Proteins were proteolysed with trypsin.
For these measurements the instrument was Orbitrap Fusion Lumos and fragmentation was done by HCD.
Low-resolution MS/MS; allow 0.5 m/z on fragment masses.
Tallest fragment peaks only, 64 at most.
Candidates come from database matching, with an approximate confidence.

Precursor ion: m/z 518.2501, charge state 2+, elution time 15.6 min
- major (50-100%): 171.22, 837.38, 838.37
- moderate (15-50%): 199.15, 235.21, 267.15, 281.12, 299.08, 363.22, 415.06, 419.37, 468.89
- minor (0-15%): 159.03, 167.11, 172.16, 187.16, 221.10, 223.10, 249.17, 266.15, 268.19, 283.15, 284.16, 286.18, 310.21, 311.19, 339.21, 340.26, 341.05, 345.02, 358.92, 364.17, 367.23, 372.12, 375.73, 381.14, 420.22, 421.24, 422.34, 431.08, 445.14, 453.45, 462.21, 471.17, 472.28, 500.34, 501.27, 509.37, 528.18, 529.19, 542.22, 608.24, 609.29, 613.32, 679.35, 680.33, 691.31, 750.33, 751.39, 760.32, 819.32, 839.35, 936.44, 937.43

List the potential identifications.
VVSAAHC[+58.0055]YK
Reliability: 99%

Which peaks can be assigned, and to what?
310.21 = y2 +YK, 471.17 = y3 +C[+58.0055], 608.24 = y4 +H, 679.35 = y5 +A, 750.33 = y6 +A, 375.73 = y6++, 837.38 = y7 +S, 419.37 = y7++, 936.44 = y8 +V, 468.89 = y8++, 199.15 = b2 +VV, 286.18 = b3 +S, 819.32 = y7-H2O, 339.21 = b4-H2O, 171.22 = a2, 509.37 = parent-H2O++, 472.28 = y3 isotope, 609.29 = y4 isotope, 680.33 = y5 isotope, 751.39 = y6 isotope, 838.37 = y7 isotope, 937.43 = y8 isotope